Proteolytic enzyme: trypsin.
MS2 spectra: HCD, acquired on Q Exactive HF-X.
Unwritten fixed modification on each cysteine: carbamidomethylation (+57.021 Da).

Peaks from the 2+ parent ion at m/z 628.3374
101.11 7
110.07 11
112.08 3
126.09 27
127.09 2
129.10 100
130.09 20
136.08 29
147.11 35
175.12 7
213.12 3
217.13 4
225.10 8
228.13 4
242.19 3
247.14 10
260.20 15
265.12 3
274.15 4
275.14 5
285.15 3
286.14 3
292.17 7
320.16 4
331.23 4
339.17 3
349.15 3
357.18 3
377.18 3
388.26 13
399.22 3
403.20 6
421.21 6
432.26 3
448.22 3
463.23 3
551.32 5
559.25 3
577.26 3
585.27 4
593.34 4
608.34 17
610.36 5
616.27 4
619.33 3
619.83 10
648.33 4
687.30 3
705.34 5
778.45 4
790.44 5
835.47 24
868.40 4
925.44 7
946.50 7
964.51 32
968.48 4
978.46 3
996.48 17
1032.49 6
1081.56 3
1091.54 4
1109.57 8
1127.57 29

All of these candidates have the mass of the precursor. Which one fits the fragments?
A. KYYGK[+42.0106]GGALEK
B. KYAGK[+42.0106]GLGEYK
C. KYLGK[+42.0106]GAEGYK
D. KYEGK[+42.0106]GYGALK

Option D. Count the b and y ions that match: 5 for A, 6 for B, 6 for C and 17 for D.

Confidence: 99%
Interpreted peaks:
ion	m/z
y1	147.11
y2	260.20
y3	331.23
y4	388.26
y5	551.32
y6	608.34
y7	778.45
y8	835.47
y9	964.51
y10	1127.57
b2	292.17
b3	421.21
b5	648.33
b8	925.44
b8^2	463.23
b9	996.48
b10	1109.57
y1-18	129.10
y1-17	130.09
y2-18	242.19
y9-18	946.50
b2-18	274.15
b2-17	275.14
b3-18	403.20
b9-18	978.46
b10-18	1091.54
a1	101.11
a9	968.48
a10	1081.56
p-18^2	619.33
p-17^2	619.83
internal-GK[+42.0106]	228.13
internal-GK[+42.0106]G	285.15
internal-EGK[+42.0106]-18	339.17
internal-GYGA	349.15
internal-EGK[+42.0106]	357.18
internal-GK[+42.0106]GY	448.22
imm K(ac)-17	126.09
imm Y	136.08